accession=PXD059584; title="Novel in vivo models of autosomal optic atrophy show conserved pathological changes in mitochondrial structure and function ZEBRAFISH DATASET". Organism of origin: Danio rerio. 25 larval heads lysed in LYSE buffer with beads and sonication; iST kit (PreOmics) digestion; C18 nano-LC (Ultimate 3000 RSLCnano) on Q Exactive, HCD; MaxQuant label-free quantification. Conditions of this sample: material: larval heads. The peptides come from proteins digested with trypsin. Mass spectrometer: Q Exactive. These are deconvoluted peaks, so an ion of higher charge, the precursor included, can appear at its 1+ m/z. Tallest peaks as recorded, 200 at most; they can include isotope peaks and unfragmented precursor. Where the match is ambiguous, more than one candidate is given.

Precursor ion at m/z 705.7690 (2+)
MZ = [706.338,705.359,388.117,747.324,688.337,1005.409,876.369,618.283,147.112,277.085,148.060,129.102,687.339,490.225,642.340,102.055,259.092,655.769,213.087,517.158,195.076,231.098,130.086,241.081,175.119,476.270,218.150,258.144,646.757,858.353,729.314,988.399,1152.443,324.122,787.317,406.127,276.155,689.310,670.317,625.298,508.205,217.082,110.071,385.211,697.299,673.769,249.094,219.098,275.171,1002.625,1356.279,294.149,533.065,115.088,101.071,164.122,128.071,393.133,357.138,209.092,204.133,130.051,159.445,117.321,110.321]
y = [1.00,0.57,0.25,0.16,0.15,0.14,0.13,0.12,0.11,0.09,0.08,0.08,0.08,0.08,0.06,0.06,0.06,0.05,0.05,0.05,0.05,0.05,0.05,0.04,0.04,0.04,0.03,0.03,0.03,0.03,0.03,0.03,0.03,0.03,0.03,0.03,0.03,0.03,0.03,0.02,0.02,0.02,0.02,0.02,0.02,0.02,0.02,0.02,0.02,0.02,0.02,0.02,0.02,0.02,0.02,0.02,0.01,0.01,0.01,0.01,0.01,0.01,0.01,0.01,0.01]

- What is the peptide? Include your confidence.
  1. EEM[Oxidation]EEEQRDAE	99%

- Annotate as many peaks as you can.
  y1+ = 148.060; y2+ = 219.098; y4+ = 490.225; y5+ = 618.283; y6+ = 747.324; y7+ = 876.369; y8+ = 1005.409; y9+ = 1152.443; b2+ = 259.092; b3+ = 406.127; y1-H2O+ = 130.051; y6-H2O+ = 729.314; y7-H2O+ = 858.353; b2-H2O+ = 241.081; b3-H2O+ = 388.117; b4-H2O+ = 517.158; a1+ = 102.055; a2+ = 231.098; precursor-CH4SO++ = 673.769; EM[Oxidation] internal = 277.085; imm. Q = 101.071

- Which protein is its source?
  FILIA-N KH-like domain-containing protein (si:ch73-366l1.5, A0A286YA42), residues 425 to 435.

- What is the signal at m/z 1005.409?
  m/z 1005.409 is due to y8+, that is, the last 8 residues (EEEQRDAE), charge 1+.

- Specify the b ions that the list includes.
  b2 and b3.